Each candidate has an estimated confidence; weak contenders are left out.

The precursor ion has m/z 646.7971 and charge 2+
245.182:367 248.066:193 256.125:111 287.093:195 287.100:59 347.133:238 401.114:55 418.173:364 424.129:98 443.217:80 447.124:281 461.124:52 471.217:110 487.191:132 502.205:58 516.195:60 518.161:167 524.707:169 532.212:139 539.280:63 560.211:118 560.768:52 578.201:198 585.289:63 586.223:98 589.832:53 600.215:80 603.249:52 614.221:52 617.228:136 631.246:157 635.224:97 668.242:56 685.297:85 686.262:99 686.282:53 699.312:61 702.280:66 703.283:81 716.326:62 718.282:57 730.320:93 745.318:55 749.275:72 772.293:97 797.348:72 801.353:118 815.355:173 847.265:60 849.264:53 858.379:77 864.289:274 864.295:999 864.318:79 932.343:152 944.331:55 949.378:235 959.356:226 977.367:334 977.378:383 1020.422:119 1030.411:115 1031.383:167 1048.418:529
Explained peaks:
m/z 245.18: y2
m/z 248.07: b2
m/z 347.13: b3
m/z 418.17: b4
m/z 447.12: internal-C[Carbamidomethyl]GND
m/z 578.20: b5
m/z 617.23: b6-18
m/z 635.22: b6
m/z 749.28: b7
m/z 847.27: b8-17
m/z 864.30: b8
m/z 949.38: a9
m/z 959.36: b9-18
m/z 977.38: b9
m/z 1020.42: a10
m/z 1030.41: b10-18
m/z 1031.38: b10-17
m/z 1048.42: b10
Proposed peptide: SC[Carbamidomethyl]VAC[Carbamidomethyl]GNDIALI
Certainty: firm, 99%
Error: -8.0 ppm
Cleavages seen: 9 of 11
Neutral mass: 1291.580 Da

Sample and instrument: The sample was digested using trypsin.